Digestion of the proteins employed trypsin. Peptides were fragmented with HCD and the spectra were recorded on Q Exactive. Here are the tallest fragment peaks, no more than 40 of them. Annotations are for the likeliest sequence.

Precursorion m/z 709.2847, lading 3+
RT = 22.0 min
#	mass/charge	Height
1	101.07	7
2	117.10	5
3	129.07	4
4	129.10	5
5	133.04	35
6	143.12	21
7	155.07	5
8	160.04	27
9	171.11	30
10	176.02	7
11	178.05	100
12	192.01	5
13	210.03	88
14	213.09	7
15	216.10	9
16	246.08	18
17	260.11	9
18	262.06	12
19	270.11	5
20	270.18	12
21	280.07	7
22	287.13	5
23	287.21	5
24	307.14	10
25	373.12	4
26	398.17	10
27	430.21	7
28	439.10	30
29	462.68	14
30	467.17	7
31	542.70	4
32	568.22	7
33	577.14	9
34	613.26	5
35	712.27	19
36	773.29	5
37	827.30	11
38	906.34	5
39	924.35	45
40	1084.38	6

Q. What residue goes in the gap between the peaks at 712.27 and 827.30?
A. A difference of 115.03 is observed; it matches aspartate (D), residue mass 115.03.

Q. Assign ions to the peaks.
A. y2 (307.14), y3 (467.17), y4 (568.22), y6 (712.27), y7 (827.30), y8 (924.35), y8^2+ (462.68), y9 (1084.38), y9^2+ (542.70), b2 (171.11), b3 (270.18), b4 (430.21), y1-H2O (129.10), y8-H2O (906.34), a2 (143.12), int PDG (270.11), int C[+57.0215]PD (373.12), int PDGQ (398.17), int PDGQSQ (613.26), imm(Q) (101.07), imm(C(cam)) (133.04)

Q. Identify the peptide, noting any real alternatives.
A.
1) AVVC[+57.0215]PDGQSQC[+57.0215]PDGSTC[+57.0215]C[+57.0215]K, 99%

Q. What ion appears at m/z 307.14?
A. m/z 307.14 = y2; the last 2 residues (CK), charge 1+.